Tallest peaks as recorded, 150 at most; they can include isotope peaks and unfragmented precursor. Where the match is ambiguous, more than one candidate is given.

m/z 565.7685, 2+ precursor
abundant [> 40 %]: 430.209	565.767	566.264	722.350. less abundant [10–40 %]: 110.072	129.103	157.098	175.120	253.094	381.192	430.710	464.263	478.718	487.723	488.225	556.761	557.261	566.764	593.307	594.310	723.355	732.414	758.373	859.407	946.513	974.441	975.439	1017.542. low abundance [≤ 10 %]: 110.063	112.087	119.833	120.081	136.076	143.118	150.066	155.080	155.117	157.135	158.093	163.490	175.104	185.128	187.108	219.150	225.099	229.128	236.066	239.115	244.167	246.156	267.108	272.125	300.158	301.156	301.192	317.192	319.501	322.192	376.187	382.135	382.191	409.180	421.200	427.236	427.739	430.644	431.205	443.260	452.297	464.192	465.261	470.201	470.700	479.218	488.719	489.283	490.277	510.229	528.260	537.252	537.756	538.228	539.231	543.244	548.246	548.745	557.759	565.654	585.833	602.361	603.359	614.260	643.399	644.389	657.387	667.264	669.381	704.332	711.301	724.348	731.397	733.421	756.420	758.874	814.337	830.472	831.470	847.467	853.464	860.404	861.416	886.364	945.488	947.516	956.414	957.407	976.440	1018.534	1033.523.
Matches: {"GVDHEEFAAR": "confident"}
Mods: none | Elemental formula: C48H71N15O17 | Mass error: +6.4 ppm | Bonds covered: 9 of 9 | Protein: DUF4115 domain-containing protein (C3Y92_09955, A0A4P6HNC2) | Location: 64-73
Matched peaks: 566.264 prec++ isotope, 565.767 prec++, 722.350 y6+, 430.209 y7++, 129.103 a2+, 593.307 y5+, 487.723 y8++, 430.710 y7++ isotope, 110.072 Imm-H, 488.225 y8++ isotope, 723.355 y6+ isotope, 175.120 y1+, 566.764 prec++ 2nd isotope, 859.407 y7+, 974.441 y8+, 253.094 int(DH), 464.263 y4+, 594.310 y5+ isotope, 975.439 y8+ isotope, 381.192 a4+, 556.761 prec-H2O++, 557.261 prec-H2O++ isotope, 157.098 b2+, 409.180 b4+, 860.404 y7+ isotope, 538.228 b5+, 225.099 int(DH-CO), 317.192 y3+, 667.264 b6+, 704.332 y6-H2O+, 539.231 b5+ isotope, 120.081 Imm-F, 537.252 y9++, 267.108 int(HE), 537.756 y9++ isotope, 956.414 b9+, 158.093 y1-NH3+, 272.125 b3+, 510.229 a5+, 246.156 y2+, 976.440 y8+ 2nd isotope, 557.759 prec-H2O++ 2nd isotope, 814.337 b7+, 112.087 Imm-R-NH3, 421.200 y7-H2O++, 382.135 int(DHE), 229.128 y2-NH3+, 239.115 int(HE-CO)

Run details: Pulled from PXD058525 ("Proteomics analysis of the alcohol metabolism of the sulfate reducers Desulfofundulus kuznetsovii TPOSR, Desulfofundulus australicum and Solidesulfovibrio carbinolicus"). Sample conditions: material: cells; genotype: wild type; treatment: electron donor: ethanol; dose: 20 mM; medium: sulfate basal medium with cobalt and vitamin B12; time: mid-exponential phase. Cleavage enzyme: trypsin. Instrument = Orbitrap Exploris 480; fragmentation = HCD.